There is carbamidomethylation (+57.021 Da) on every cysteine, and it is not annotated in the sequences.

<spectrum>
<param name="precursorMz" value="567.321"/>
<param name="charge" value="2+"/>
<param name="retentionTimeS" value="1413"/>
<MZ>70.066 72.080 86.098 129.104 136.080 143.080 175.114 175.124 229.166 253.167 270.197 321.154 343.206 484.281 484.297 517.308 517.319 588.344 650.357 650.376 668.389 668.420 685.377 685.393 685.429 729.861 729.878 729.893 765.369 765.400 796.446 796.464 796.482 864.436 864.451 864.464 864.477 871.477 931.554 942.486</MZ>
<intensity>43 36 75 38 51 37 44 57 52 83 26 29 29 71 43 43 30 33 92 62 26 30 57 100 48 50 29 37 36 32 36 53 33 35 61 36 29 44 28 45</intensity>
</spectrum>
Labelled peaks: y5 (650.357) | y6 +D (765.400) | y7 +V (864.451) | b2 +LR (270.197) | b4 +VD (484.281) | b6 +LA (668.420) | b7 +Q (796.464) | y2-17 (321.154) | b2-17 (253.167) | b8-17 (942.486) | imm V (72.080) | imm L/I (86.098)
Possible identities:
* LRVDLAQYR: confident, 99%
Modifications: none
Molecular formula: C50H84N16O14
Share of listed intensity explained: 35%
Backbone bonds with an ion: 5 of 8
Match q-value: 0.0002
Residues the ladder does not order: L1-R2, L5-A6, Y8-R9

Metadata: The sample analysed here came from Streptomyces globisporus. Sample details: material: mycelium; setting: rhizosphere isolate of wild medicinal plants; medium: ISP-4 broth; time: 3 days growth; extract: intracellular proteins, tryptic digest. Digestion: trypsin. Instrument = TripleTOF 5600.